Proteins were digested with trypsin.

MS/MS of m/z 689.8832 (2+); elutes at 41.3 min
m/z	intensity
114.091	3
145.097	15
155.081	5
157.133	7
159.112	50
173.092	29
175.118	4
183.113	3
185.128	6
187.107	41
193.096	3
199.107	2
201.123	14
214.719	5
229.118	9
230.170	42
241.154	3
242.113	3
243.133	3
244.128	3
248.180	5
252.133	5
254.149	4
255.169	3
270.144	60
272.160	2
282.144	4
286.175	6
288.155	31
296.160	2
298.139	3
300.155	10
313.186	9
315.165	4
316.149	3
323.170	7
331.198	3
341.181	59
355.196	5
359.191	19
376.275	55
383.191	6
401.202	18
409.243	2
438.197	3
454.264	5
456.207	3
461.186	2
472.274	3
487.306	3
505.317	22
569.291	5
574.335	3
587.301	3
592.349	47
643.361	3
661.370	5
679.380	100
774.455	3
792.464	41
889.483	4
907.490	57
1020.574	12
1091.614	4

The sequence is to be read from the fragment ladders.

Given a precursor m/z of 689.8832 and a charge of 2+, the neutral mass equals 1377.752 Da.

With water plus a proton (19.018) as the starting point, the y ladder from the C-terminus reads:
y1 376.275: +357.257 = K(+229.16)
y2 505.317: +129.042 = E
y3 592.349: +87.032 = S
y4 679.380: +87.031 = S
y5 792.464: +113.084 = L/I
y6 907.490: +115.026 = D
y7 1020.574: +113.084 = L/I
y8 1091.614: +71.040 = A
From the last y ion to the whole peptide (MH+): 287.15 = a mass that would fit M + R, or T + W

With a proton (1.007) as the starting point, the b ladder from the N-terminus reads:
b2 187.107: +186.100 = a mass that would fit S + V
b3 288.155: +101.048 = T
b4 359.191: +71.036 = A
b5 472.274: +113.083 = L/I
b6 587.301: +115.027 = D

Result: [186.100 Da]TALDLSSEK[+229.1629], incomplete where a mass is shown. I and L are not distinguished.

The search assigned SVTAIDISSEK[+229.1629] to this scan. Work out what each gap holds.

SV accounts for the 186.100 gap (calc. 186.100).
The peptide's calculated mass is 1377.755 Da.

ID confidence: very high, 99%
Peak annotations: int(TA-CO) (145.10), int(TA-H2O) (155.08), int(AI-CO) (157.13), a2+ (159.11), int(TA) (173.09), int(VT-H2O) (183.11), int(AI) (185.13), b2+ (187.11), int(VT) (201.12), int(ID) (229.12), intact tag (230.17), int(VTA-H2O) (254.15), b3-H2O+ (270.14), int(VTA) (272.16), int(TAI) (286.18), b3+ (288.16), int(DIS-H2O) (298.14), int(AID) (300.16), int(DIS) (316.15), a4+ (331.20), b4-H2O+ (341.18), b4+ (359.19), y1+ (376.28), int(TAID) (401.20), b5-H2O+ (454.26), b5+ (472.27), y2-H2O+ (487.31), y2+ (505.32), b6-H2O+ (569.29), y3-H2O+ (574.34), b6+ (587.30), y3+ (592.35), y4-H2O+ (661.37), y4+ (679.38), y5-H2O+ (774.46), y5+ (792.46), y6-H2O+ (889.48), y6+ (907.49), y7+ (1020.57), y8+ (1091.61)